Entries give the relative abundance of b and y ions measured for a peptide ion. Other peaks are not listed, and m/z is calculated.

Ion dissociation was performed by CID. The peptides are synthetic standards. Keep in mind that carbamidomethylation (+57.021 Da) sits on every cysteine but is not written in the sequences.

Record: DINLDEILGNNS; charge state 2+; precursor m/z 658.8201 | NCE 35
[
  peak_mz 220.093, relInt 51, annotation y2
  peak_mz 229.118, relInt 50, annotation b2
  peak_mz 334.136, relInt 29, annotation y3
  peak_mz 343.161, relInt 167, annotation b3
  peak_mz 391.157, relInt 405, annotation y4
  peak_mz 456.245, relInt 212, annotation b4
  peak_mz 504.241, relInt 999, annotation y5
  peak_mz 571.272, relInt 199, annotation b5
  peak_mz 617.325, relInt 412, annotation y6
  peak_mz 700.315, relInt 399, annotation b6
  peak_mz 746.368, relInt 176, annotation y7
  peak_mz 813.399, relInt 877, annotation b7
  peak_mz 861.395, relInt 246, annotation y8
  peak_mz 926.483, relInt 908, annotation b8
  peak_mz 974.479, relInt 69, annotation y9
  peak_mz 983.504, relInt 84, annotation b9
  peak_mz 1088.522, relInt 51, annotation y10
  peak_mz 1097.547, relInt 78, annotation b10
  peak_mz 1201.606, relInt 1, annotation y11
  peak_mz 1211.590, relInt 18, annotation b11
]

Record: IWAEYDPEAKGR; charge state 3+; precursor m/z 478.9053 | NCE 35
[
  peak_mz 175.119, relInt 1, annotation y1
  peak_mz 180.621, relInt 1, annotation y3++
  peak_mz 216.140, relInt 3, annotation y4++
  peak_mz 232.140, relInt 2, annotation y2
  peak_mz 280.661, relInt 1, annotation y5++
  peak_mz 300.171, relInt 130, annotation b2
  peak_mz 329.188, relInt 173, annotation y6++
  peak_mz 360.235, relInt 2, annotation y3
  peak_mz 371.208, relInt 15, annotation b3
  peak_mz 386.701, relInt 20, annotation y7++
  peak_mz 431.272, relInt 12, annotation y4
  peak_mz 468.233, relInt 50, annotation y8++
  peak_mz 500.250, relInt 8, annotation b4
  peak_mz 532.754, relInt 51, annotation y9++
  peak_mz 560.315, relInt 3, annotation y5
  peak_mz 568.273, relInt 999, annotation y10++
  peak_mz 602.288, relInt 3, annotation b10++
  peak_mz 630.798, relInt 1, annotation b11++
  peak_mz 657.368, relInt 16, annotation y6
  peak_mz 661.312, relInt 116, annotation y11++
  peak_mz 663.314, relInt 5, annotation b5
  peak_mz 772.395, relInt 5, annotation y7
  peak_mz 778.341, relInt 37, annotation b6
  peak_mz 935.458, relInt 2, annotation y8
  peak_mz 1004.436, relInt 1, annotation b8
  peak_mz 1064.501, relInt 1, annotation y9
  peak_mz 1075.473, relInt 1, annotation b9
]

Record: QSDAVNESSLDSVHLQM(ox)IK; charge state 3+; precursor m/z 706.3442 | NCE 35
[
  peak_mz 204.120, relInt 1, annotation y3++
  peak_mz 216.098, relInt 5, annotation b2
  peak_mz 260.197, relInt 4, annotation y2
  peak_mz 268.149, relInt 6, annotation y4++
  peak_mz 331.125, relInt 7, annotation b3
  peak_mz 393.221, relInt 61, annotation y6++
  peak_mz 402.162, relInt 9, annotation b4
  peak_mz 407.232, relInt 23, annotation y3
  peak_mz 442.755, relInt 10, annotation y7++
  peak_mz 486.271, relInt 87, annotation y8++
  peak_mz 501.230, relInt 14, annotation b5
  peak_mz 535.291, relInt 26, annotation y4
  peak_mz 543.784, relInt 21, annotation y9++
  peak_mz 600.326, relInt 26, annotation y10++
  peak_mz 615.273, relInt 11, annotation b6
  peak_mz 643.842, relInt 41, annotation y11++
  peak_mz 648.375, relInt 69, annotation y5
  peak_mz 687.358, relInt 239, annotation y12++
  peak_mz 735.329, relInt 8, annotation b14++
  peak_mz 744.316, relInt 21, annotation b7
  peak_mz 751.880, relInt 143, annotation y13++
  peak_mz 785.434, relInt 103, annotation y6
  peak_mz 791.871, relInt 13, annotation b15++
  peak_mz 808.901, relInt 999, annotation y14++
  peak_mz 831.348, relInt 2, annotation b8
  peak_mz 858.435, relInt 266, annotation y15++
  peak_mz 884.502, relInt 12, annotation y7
  peak_mz 893.954, relInt 118, annotation y16++
  peak_mz 918.380, relInt 2, annotation b9
  peak_mz 929.418, relInt 70, annotation b17++
  peak_mz 951.467, relInt 229, annotation y17++
  peak_mz 971.534, relInt 16, annotation y8
  peak_mz 985.960, relInt 20, annotation b18++
  peak_mz 994.983, relInt 52, annotation y18++
  peak_mz 1031.464, relInt 4, annotation b10
  peak_mz 1086.561, relInt 18, annotation y9
  peak_mz 1146.491, relInt 4, annotation b11
  peak_mz 1199.645, relInt 7, annotation y10
  peak_mz 1233.523, relInt 1, annotation b12
  peak_mz 1286.677, relInt 3, annotation y11
  peak_mz 1332.591, relInt 1, annotation b13
  peak_mz 1373.709, relInt 1, annotation y12
]

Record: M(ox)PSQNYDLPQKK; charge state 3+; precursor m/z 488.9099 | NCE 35
[
  peak_mz 147.113, relInt 32, annotation y1
  peak_mz 202.137, relInt 3, annotation y3++
  peak_mz 245.095, relInt 125, annotation b2
  peak_mz 250.663, relInt 134, annotation y4++
  peak_mz 275.208, relInt 34, annotation y2
  peak_mz 307.205, relInt 999, annotation y5++
  peak_mz 332.127, relInt 15, annotation b3
  peak_mz 364.719, relInt 144, annotation y6++
  peak_mz 403.266, relInt 40, annotation y3
  peak_mz 446.250, relInt 184, annotation y7++
  peak_mz 460.186, relInt 55, annotation b4
  peak_mz 500.319, relInt 539, annotation y4
  peak_mz 503.272, relInt 198, annotation y8++
  peak_mz 567.301, relInt 83, annotation y9++
  peak_mz 574.229, relInt 175, annotation b5
  peak_mz 610.817, relInt 762, annotation y10++
  peak_mz 613.403, relInt 150, annotation y5
  peak_mz 659.344, relInt 744, annotation y11++
  peak_mz 659.808, relInt 380, annotation b11++
  peak_mz 728.430, relInt 171, annotation y6
  peak_mz 737.292, relInt 20, annotation b6
  peak_mz 852.319, relInt 393, annotation b7
  peak_mz 891.493, relInt 17, annotation y7
  peak_mz 965.403, relInt 40, annotation b8
  peak_mz 1005.536, relInt 11, annotation y8
  peak_mz 1062.456, relInt 1, annotation b9
  peak_mz 1133.595, relInt 1, annotation y9
  peak_mz 1190.515, relInt 7, annotation b10
]

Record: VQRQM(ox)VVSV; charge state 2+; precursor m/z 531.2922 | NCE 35
[
  peak_mz 205.118, relInt 450, annotation y2
  peak_mz 228.134, relInt 54, annotation b2
  peak_mz 304.187, relInt 105, annotation y3
  peak_mz 330.168, relInt 55, annotation b5++
  peak_mz 379.703, relInt 430, annotation b6++
  peak_mz 384.235, relInt 65, annotation b3
  peak_mz 403.255, relInt 30, annotation y4
  peak_mz 429.237, relInt 841, annotation b7++
  peak_mz 472.753, relInt 692, annotation b8++
  peak_mz 481.758, relInt 89, annotation y8++
  peak_mz 512.294, relInt 35, annotation b4
  peak_mz 550.291, relInt 13, annotation y5
  peak_mz 659.329, relInt 113, annotation b5
  peak_mz 678.349, relInt 23, annotation y6
  peak_mz 758.398, relInt 422, annotation b6
  peak_mz 834.450, relInt 119, annotation y7
  peak_mz 857.466, relInt 999, annotation b7
  peak_mz 944.498, relInt 25, annotation b8
  peak_mz 962.509, relInt 8, annotation y8
]

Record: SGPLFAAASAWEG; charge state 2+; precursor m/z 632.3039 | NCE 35
[
  peak_mz 205.082, relInt 48, annotation y2
  peak_mz 242.114, relInt 90, annotation b3
  peak_mz 355.198, relInt 215, annotation b4
  peak_mz 391.161, relInt 282, annotation y3
  peak_mz 462.198, relInt 378, annotation y4
  peak_mz 502.266, relInt 515, annotation b5
  peak_mz 549.230, relInt 999, annotation y5
  peak_mz 573.303, relInt 816, annotation b6
  peak_mz 620.267, relInt 564, annotation y6
  peak_mz 644.340, relInt 387, annotation b7
  peak_mz 691.305, relInt 455, annotation y7
  peak_mz 715.377, relInt 859, annotation b8
  peak_mz 762.342, relInt 333, annotation y8
  peak_mz 802.409, relInt 402, annotation b9
  peak_mz 873.446, relInt 329, annotation b10
  peak_mz 909.410, relInt 257, annotation y9
  peak_mz 1059.526, relInt 580, annotation b11
  peak_mz 1119.547, relInt 18, annotation y11
  peak_mz 1188.568, relInt 13, annotation b12
]

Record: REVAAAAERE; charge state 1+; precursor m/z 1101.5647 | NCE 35
[
  peak_mz 456.257, relInt 1, annotation b4
  peak_mz 575.278, relInt 2, annotation y5
  peak_mz 598.331, relInt 2, annotation b6
  peak_mz 646.315, relInt 6, annotation y6
  peak_mz 669.368, relInt 19, annotation b7
  peak_mz 717.353, relInt 4, annotation y7
  peak_mz 798.410, relInt 256, annotation b8
  peak_mz 816.421, relInt 118, annotation y8
  peak_mz 945.464, relInt 83, annotation y9
  peak_mz 954.512, relInt 999, annotation b9
]

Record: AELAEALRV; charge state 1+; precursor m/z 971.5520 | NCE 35
[
  peak_mz 274.187, relInt 4, annotation y2
  peak_mz 314.171, relInt 37, annotation b3
  peak_mz 385.208, relInt 54, annotation b4
  peak_mz 387.271, relInt 18, annotation y3
  peak_mz 458.309, relInt 259, annotation y4
  peak_mz 514.251, relInt 39, annotation b5
  peak_mz 585.288, relInt 116, annotation b6
  peak_mz 587.351, relInt 17, annotation y5
  peak_mz 658.388, relInt 29, annotation y6
  peak_mz 698.372, relInt 51, annotation b7
  peak_mz 771.472, relInt 999, annotation y7
  peak_mz 854.473, relInt 312, annotation b8
  peak_mz 900.515, relInt 11, annotation y8
]

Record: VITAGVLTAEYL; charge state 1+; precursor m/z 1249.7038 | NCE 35
[
  peak_mz 385.245, relInt 2, annotation b4
  peak_mz 424.208, relInt 25, annotation y3
  peak_mz 442.266, relInt 17, annotation b5
  peak_mz 495.245, relInt 13, annotation y4
  peak_mz 541.334, relInt 37, annotation b6
  peak_mz 596.293, relInt 55, annotation y5
  peak_mz 654.419, relInt 82, annotation b7
  peak_mz 709.377, relInt 68, annotation y6
  peak_mz 755.466, relInt 77, annotation b8
  peak_mz 808.445, relInt 268, annotation y7
  peak_mz 826.503, relInt 157, annotation b9
  peak_mz 865.467, relInt 27, annotation y8
  peak_mz 936.504, relInt 29, annotation y9
  peak_mz 955.546, relInt 599, annotation b10
  peak_mz 1037.551, relInt 80, annotation y10
  peak_mz 1118.609, relInt 999, annotation b11
  peak_mz 1150.635, relInt 1, annotation y11
]

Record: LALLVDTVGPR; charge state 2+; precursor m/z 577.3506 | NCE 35
[
  peak_mz 175.119, relInt 15, annotation y1
  peak_mz 185.128, relInt 75, annotation b2
  peak_mz 272.172, relInt 168, annotation y2
  peak_mz 298.213, relInt 312, annotation b3
  peak_mz 322.672, relInt 1, annotation y6++
  peak_mz 329.193, relInt 426, annotation y3
  peak_mz 372.206, relInt 3, annotation y7++
  peak_mz 411.297, relInt 283, annotation b4
  peak_mz 428.262, relInt 107, annotation y4
  peak_mz 485.290, relInt 471, annotation y9++
  peak_mz 510.365, relInt 317, annotation b5
  peak_mz 520.809, relInt 28, annotation y10++
  peak_mz 529.309, relInt 113, annotation y5
  peak_mz 625.392, relInt 69, annotation b6
  peak_mz 644.336, relInt 662, annotation y6
  peak_mz 726.440, relInt 97, annotation b7
  peak_mz 743.405, relInt 999, annotation y7
  peak_mz 825.508, relInt 260, annotation b8
  peak_mz 856.489, relInt 360, annotation y8
  peak_mz 882.529, relInt 133, annotation b9
  peak_mz 969.573, relInt 168, annotation y9
  peak_mz 979.582, relInt 4, annotation b10
  peak_mz 1040.610, relInt 12, annotation y10
]

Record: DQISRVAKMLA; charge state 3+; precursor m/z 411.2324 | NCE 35
[
  peak_mz 203.139, relInt 20, annotation y2
  peak_mz 244.093, relInt 235, annotation b2
  peak_mz 267.159, relInt 11, annotation y5++
  peak_mz 300.659, relInt 20, annotation b5++
  peak_mz 316.694, relInt 9, annotation y6++
  peak_mz 334.180, relInt 14, annotation y3
  peak_mz 350.193, relInt 18, annotation b6++
  peak_mz 357.177, relInt 51, annotation b3
  peak_mz 385.711, relInt 253, annotation b7++
  peak_mz 438.260, relInt 454, annotation y8++
  peak_mz 444.209, relInt 13, annotation b4
  peak_mz 462.274, relInt 46, annotation y4
  peak_mz 494.802, relInt 999, annotation y9++
  peak_mz 515.279, relInt 53, annotation b9++
  peak_mz 533.312, relInt 52, annotation y5
  peak_mz 571.821, relInt 72, annotation b10++
  peak_mz 600.310, relInt 14, annotation b5
  peak_mz 632.380, relInt 13, annotation y6
  peak_mz 699.378, relInt 2, annotation b6
  peak_mz 770.416, relInt 9, annotation b7
  peak_mz 788.481, relInt 1, annotation y7
  peak_mz 898.510, relInt 1, annotation b8
]